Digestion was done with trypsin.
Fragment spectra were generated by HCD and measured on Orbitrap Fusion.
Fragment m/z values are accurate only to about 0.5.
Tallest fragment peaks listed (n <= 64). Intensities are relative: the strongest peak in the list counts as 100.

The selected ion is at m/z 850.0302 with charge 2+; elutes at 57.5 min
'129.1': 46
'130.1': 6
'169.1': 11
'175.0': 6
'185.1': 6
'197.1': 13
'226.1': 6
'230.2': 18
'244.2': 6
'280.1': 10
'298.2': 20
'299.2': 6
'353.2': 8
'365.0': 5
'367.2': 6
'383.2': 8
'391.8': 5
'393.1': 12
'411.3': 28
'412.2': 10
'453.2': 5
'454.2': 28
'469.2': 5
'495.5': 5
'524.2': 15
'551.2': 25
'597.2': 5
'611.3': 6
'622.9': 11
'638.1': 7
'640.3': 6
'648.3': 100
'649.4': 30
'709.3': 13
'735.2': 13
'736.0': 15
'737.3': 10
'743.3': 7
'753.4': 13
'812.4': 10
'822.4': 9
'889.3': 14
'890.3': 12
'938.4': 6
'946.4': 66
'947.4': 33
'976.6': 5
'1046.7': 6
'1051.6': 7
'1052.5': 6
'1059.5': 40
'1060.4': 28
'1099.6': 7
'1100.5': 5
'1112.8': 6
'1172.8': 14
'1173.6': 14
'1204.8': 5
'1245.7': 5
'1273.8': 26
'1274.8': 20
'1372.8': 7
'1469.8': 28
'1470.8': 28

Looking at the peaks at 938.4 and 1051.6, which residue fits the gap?
The difference is 113.2, which corresponds to leucine or isoleucine (L/I), residue mass 113.1.

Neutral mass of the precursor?
It comes to 1698.046 Da, via (m/z − 1.00728) × 2.

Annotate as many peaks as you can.
y4 (454.2), y5 (551.2), y6 (648.3), y10 (946.4), y11 (1059.5), y12 (1172.8), y13 (1273.8), y14 (1372.8), y15 (1469.8), b2 (230.2), b6 (640.3), b7 (753.4), b10 (938.4), b11 (1051.6), b13 (1245.7), y1-H2O (129.1), y7-H2O (743.3), b7-H2O or y15++ (735.2), y6 M+1 (649.4), y10 M+1 (947.4), b11 M+1 (1052.5), y11 M+1 (1060.4), y13 M+1 (1274.8), y15 M+1 (1470.8)

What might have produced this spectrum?
TKPVTIIGGALPPPPIK
ID confidence: 98%

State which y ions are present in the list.
y4, y5, y6, y10, y11, y12, y13, y14 and y15.

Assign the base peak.
At m/z 648.3: y6, corresponding to the last 6 residues (PPPPIK), charge 1+.

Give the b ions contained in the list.
b2, b6, b7, b10, b11 and b13.